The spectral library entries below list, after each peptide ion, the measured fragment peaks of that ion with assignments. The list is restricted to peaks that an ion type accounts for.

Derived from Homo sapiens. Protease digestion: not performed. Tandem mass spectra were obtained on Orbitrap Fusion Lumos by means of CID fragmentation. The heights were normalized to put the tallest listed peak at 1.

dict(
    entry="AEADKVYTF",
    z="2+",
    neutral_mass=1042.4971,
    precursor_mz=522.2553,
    msms=[(166.086, 0.16, "y1"), (173.092, 0.14, "a2"), (201.087, 0.29, "b2"), (267.134, 0.29, "y2"), (430.197, 0.14, "y3"), (614.314, 0.19, "b6"), (772.387, 0.16, "y6"), (777.376, 0.34, "b7"), (825.410, 0.23, "y7-18"), (843.424, 1.00, "y7"), (878.425, 0.63, "b8")]
)
Chance of being right: 0.99

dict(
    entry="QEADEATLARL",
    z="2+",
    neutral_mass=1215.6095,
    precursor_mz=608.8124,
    msms=[(240.098, 0.17, "b2-18"), (288.203, 0.33, "y2"), (311.135, 0.13, "b3-18"), (316.113, 0.15, "int EAD"), (359.240, 0.53, "y3"), (426.162, 0.77, "b4-18"), (472.324, 0.59, "y4"), (534.259, 0.41, "b10-18^2"), (543.265, 0.94, "b10^2"), (555.204, 0.18, "b5-18"), (556.187, 0.25, "b5-17"), (573.372, 0.82, "y5"), (627.226, 0.22, "b6-17"), (644.409, 0.84, "y6"), (728.274, 0.30, "b7-17"), (773.452, 1.00, "y7"), (888.480, 0.30, "y8"), (912.395, 0.19, "b9-17"), (959.516, 0.66, "y9"), (1068.496, 0.16, "b10-17")]
)
Chance of being right: 0.99